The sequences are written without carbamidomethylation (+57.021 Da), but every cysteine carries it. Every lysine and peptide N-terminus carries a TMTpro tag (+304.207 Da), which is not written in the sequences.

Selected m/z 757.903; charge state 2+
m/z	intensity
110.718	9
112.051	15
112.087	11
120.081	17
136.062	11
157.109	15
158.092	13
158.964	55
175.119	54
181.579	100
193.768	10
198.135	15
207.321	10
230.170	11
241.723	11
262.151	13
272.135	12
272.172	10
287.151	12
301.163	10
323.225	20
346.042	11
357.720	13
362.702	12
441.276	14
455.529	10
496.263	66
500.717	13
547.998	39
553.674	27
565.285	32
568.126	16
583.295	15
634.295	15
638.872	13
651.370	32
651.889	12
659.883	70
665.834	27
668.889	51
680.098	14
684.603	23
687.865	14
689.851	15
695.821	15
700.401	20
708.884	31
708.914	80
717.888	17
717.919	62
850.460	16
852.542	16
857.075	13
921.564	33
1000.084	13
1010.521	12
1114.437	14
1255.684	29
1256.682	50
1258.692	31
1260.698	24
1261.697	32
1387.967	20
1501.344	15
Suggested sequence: KDS(ph)PHSR (confident, 99%)
PTMs: phosphorylation on S3
Explained intensity: 22%
Cleavages seen: 4 of 6
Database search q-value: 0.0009
Organism: Homo sapiens
Order taken from the database: K1-D2, P4-H5
Peak annotations:
y1 175.119
y2 262.151
y4 496.263
b2 852.542
y1-H2O 157.109
y1-NH3 158.092
y5-H3PO4 565.285
b3-H3PO4 921.564
parent-H3PO4++ 708.914
immonium R-NH3 112.087

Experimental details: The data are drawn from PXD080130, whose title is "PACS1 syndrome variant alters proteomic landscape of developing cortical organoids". Origin (species): Homo sapiens. Sample details: material: cortical organoids. Peptides were generated by digestion with trypsin. Setup: Orbitrap Fusion Lumos, HCD.